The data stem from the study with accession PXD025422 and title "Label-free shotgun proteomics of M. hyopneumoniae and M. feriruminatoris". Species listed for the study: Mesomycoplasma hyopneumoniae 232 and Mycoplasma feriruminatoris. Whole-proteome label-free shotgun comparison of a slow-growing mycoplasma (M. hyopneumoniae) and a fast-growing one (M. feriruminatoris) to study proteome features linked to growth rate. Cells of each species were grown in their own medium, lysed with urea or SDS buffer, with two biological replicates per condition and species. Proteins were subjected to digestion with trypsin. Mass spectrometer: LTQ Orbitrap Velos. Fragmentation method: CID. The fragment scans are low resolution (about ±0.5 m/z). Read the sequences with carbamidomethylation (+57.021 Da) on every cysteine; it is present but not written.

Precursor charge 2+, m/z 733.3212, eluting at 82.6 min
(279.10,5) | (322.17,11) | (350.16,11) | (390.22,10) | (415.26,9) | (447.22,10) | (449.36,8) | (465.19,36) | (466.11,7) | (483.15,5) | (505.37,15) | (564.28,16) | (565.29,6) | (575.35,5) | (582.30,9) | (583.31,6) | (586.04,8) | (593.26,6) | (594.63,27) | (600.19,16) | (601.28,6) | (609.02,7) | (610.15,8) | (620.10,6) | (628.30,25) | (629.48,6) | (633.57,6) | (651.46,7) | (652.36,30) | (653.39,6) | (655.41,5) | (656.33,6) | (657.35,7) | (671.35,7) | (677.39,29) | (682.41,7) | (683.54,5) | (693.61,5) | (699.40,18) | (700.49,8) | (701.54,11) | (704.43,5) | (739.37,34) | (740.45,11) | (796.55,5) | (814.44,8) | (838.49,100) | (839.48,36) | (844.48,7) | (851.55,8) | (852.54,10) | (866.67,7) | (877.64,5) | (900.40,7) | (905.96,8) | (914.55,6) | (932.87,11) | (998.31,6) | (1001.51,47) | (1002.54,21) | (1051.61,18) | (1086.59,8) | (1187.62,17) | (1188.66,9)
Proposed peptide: YDWYVSFDNEK, probability 99%
Molecular formula: C69H88N14O22
Theoretical neutral mass: 1464.6198 Da
Mass error: +5.5 ppm
Explained intensity: 54%
Cleavages seen: 7 of 10
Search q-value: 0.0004
Protein: 46 kDa surface antigen (p46, P0C0J7)
Observed mass: 1464.628 Da
Order not shown by the fragments: Y1-D2, N9-K11
Fragment assignments: b2+ 279.10, y3+ 390.22, b3-H2O+ 447.22, b3+ 465.19, b3+ isotope 466.11, y4+ 505.37, b4+ 628.30, b4+ isotope 629.48, y5+ 652.36, y5+ isotope 653.39, a5+ 699.40, y6+ 739.37, y6+ isotope 740.45, b6+ 814.44, y7+ 838.49, y7+ isotope 839.48, y8+ 1001.51, y8+ isotope 1002.54, y9+ 1187.62, y9+ isotope 1188.66